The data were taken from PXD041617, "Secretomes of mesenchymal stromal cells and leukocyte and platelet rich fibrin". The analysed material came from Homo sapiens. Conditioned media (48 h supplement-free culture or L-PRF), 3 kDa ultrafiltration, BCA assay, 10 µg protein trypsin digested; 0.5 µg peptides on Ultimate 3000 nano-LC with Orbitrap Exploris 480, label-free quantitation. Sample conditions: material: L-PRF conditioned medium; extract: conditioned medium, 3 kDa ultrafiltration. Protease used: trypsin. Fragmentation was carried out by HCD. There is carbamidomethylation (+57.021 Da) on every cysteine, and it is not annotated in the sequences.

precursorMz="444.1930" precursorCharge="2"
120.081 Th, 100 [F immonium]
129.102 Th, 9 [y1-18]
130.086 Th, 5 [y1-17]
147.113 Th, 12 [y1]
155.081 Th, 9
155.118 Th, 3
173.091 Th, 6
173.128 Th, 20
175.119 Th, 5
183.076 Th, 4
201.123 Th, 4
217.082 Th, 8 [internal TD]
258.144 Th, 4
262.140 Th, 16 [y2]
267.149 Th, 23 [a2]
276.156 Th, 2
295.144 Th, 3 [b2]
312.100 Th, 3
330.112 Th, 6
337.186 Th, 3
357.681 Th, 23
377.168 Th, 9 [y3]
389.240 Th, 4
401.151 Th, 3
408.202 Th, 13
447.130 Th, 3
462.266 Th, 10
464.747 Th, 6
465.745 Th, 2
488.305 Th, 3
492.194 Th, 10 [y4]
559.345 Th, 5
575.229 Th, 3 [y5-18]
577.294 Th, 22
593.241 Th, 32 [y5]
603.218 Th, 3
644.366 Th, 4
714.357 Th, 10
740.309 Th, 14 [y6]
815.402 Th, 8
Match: FFTDDDK (confidence 99%)
Modified residues: none; Chemical formula: C40H54N8O15; Share of listed intensity explained: 56%; Bond coverage: 6 of 6; Neutral mass: 886.371 Da; Peptide ends: one end was not made by the enzyme; Residues the ladder does not order: none